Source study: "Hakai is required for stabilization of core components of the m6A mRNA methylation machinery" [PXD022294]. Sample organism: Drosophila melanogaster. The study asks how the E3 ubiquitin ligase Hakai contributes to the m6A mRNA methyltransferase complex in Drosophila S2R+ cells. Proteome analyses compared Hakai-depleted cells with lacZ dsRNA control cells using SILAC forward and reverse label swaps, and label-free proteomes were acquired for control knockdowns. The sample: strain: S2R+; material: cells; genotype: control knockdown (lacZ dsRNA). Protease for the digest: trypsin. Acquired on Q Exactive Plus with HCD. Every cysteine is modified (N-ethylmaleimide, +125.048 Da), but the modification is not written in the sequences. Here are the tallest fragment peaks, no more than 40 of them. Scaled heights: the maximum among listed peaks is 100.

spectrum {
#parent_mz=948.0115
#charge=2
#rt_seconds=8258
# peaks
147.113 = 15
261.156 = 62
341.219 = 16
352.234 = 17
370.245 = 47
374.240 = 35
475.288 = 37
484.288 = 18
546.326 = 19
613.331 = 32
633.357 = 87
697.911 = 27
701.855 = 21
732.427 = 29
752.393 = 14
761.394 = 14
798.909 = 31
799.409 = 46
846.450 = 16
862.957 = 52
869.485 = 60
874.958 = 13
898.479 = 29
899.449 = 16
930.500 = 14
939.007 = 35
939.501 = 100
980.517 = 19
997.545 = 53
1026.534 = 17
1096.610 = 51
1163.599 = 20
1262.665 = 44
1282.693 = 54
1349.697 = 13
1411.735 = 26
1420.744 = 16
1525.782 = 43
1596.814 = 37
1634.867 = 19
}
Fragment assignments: {"147.113": "y1+ +K", "261.156": "y3+ +GG", "374.240": "y4+ +L", "475.288": "y5+ +T", "546.326": "y6+ +A", "633.357": "y7+ +S", "732.427": "y8+ +V", "869.485": "y9+ +H", "997.545": "y10+ +Q", "1096.610": "y11+ +V", "1282.693": "y12+ +W", "1411.735": "y13+ +E", "1525.782": "y14+ +N", "1596.814": "y15+ +A", "798.909": "y15++", "862.957": "y16++ +K", "370.245": "b4+", "484.288": "b5+ +N", "613.331": "b6+ +E", "799.409": "b7+ +W", "898.479": "b8+ +V", "1026.534": "b9+ +Q", "1163.599": "b10+ +H", "1262.665": "b11+ +V", "1349.697": "b12+ +S", "1420.744": "b13+ +A", "761.394": "b14++ +T", "1634.867": "b15+ +L", "846.450": "b16++ +G", "874.958": "b17++ +G", "980.517": "y10-NH3+", "352.234": "b4-H2O+", "752.393": "b14-H2O++", "939.007": "p-H2O++", "939.501": "p-NH3++"}
Top candidate: GLKANEWVQHVSATLGGK (prob. 0.99)
Modified residues: none
Elemental formula: C84H135N25O25
Monoisotopic mass: 1894.0061 Da
Intensity explained: 93%
From protein: Alanine--tRNA ligase, cytoplasmic (AlaRS, Q9VLM8)
Protein positions: 915-932
Taxon: Drosophila melanogaster
Observed mass: 1894.008 Da
Order not fixed by the main ion series: G1-L2